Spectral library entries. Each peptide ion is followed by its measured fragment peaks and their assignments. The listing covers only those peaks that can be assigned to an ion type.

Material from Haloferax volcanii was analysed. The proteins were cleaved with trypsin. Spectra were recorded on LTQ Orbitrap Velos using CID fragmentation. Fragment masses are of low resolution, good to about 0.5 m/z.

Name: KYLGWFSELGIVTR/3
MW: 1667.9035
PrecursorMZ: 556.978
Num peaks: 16
276.23 26 y2
358.30 17 y3-NH3
375.36 67 y3
488.48 41 y4
511.53 17 y9 2+
527.50 13 y5-H2O
563.03 83 b9 2+
591.29 33 b10 2+
639.12 19 b11-H2O 2+
648.08 100 b11 2+
658.60 34 y6
659.53 10 y6 M+1
697.68 41 b12 2+
748.34 33 b13 2+
1011.67 45 b8
1012.65 13 b8 M+1
Estimated confidence: 0.98

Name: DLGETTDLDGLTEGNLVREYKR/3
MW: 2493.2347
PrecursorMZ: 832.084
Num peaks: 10
768.37 43 y13 2+
845.32 13 b8
850.24 11 y6
990.50 39 y17 2+
1014.95 24 b19 2+
1040.96 100 y18 2+
1059.52 16 y8-H2O
1077.45 12 y8
1133.68 37 y20 2+
1134.38 48 y9
Estimated confidence: 0.99

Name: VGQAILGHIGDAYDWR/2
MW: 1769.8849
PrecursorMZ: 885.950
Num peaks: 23
361.30 100 y2
362.27 11 y2 M+1
469.34 10 b5
639.50 16 y4 or b7
710.43 61 y5
711.45 15 y5 M+1
744.24 21 y13 2+
759.58 11 b8-NH3
776.69 38 b8
777.65 8 b8 M+1
825.54 9 y6
836.66 25 y15 2+
946.73 12 b10
995.74 24 y8
1061.84 36 b11
1062.83 11 b11 M+1
1132.76 29 y9 or b12
1189.72 64 y10
1190.72 44 y10 M+1
1302.82 54 y11
1303.92 25 y11 M+1
1410.87 53 b14
1412.04 23 b14 M+1
Estimated confidence: 0.99

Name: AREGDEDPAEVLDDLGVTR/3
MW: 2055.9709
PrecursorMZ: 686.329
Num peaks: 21
276.27 8 y2
375.33 12 y3
432.32 37 y4
535.98 23 b10 2+
576.47 13 b11-H2O 2+
585.63 100 b11 2+
641.75 15 b12 2+
660.52 14 y6
699.44 8 b13 2+
757.13 37 b14 2+
773.43 8 b7
775.47 63 y7
776.59 24 y7 M+1
813.51 67 b15 2+
870.61 12 b8 or y8-H2O
888.50 32 y8
891.76 26 b17 2+
941.30 10 b9
1070.57 10 b10
1169.58 13 b11
1170.63 12 b11 M+1
Estimated confidence: 0.99

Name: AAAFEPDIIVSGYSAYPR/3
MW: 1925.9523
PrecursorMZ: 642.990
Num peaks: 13
435.30 71 y3
464.87 44 b9 2+
500.42 31 y9 2+
506.43 60 y4
514.58 100 b10 2+
593.43 53 y5
747.12 54 b15 2+
756.52 61 y6
784.23 35 y14 2+
813.58 45 y7
857.79 47 y15 2+
928.59 42 b9 or y17 2+
1027.68 56 b10
Estimated confidence: 0.99